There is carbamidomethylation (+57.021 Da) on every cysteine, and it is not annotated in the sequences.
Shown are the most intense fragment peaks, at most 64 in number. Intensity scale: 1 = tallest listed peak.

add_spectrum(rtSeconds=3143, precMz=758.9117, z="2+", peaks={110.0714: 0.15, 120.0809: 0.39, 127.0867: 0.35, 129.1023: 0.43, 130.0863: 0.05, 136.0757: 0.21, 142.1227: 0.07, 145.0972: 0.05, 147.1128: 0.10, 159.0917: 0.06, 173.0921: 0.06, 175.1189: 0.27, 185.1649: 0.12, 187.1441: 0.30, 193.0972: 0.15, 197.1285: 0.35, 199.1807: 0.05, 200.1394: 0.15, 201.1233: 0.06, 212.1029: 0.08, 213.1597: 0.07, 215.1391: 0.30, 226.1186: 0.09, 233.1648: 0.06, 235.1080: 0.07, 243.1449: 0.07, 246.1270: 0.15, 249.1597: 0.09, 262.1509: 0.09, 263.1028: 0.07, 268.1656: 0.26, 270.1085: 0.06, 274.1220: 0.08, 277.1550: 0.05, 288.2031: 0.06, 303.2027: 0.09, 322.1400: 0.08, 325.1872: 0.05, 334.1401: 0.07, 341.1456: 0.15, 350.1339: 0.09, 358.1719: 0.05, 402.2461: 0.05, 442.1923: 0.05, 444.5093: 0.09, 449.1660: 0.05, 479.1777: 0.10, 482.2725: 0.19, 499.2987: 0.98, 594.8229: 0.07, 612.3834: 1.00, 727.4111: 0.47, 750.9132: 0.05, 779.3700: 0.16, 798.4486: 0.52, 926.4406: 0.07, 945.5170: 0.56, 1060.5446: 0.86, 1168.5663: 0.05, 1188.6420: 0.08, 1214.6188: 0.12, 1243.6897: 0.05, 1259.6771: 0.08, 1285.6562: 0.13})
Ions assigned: 175.1189: y1 +R, 288.2031: y2 +L, 402.2461: y3 +N, 499.2987: y4 +P, 612.3834: y5 +I, 727.4111: y6 +D, 798.4486: y7 +A, 945.5170: y8 +F, 1060.5446: y9 +D, 215.1391: b2 +LT, 482.2725: y4-17, 1214.6188: y10-17, 1285.6562: y11-17, 197.1285: b2-18, 268.1656: b3-18, 187.1441: a2, 145.0972: internal TA-28, 173.0921: internal TA, 212.1029: internal PN, 235.1080: internal DF-28, 243.1449: internal AK(+43.01), 263.1028: internal DF, 325.1872: internal IPN, 334.1401: internal DFA, 358.1719: internal AK(+43.01)D, 449.1660: internal DFAD, 120.0809: imm. F
Rank 1: LTAK(+43.01)DFADIPNLR, probability 50% or (+43.01)-LTAKDFADIPNLR, probability 45%
Protein: Mimecan (OGN, P20774); Neutral mass: 1515.809 Da

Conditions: The sample material stems from Homo sapiens. Recorded for this sample: clinical group: histologically normal; time: adult; material: adrenal gland; extract: SDS-PAGE gel protein fractionation; method: gel fractionation, LTQ Orbitrap Velos; fraction: 12. The peptides result from digestion with trypsin. Fragmentation was carried out by HCD.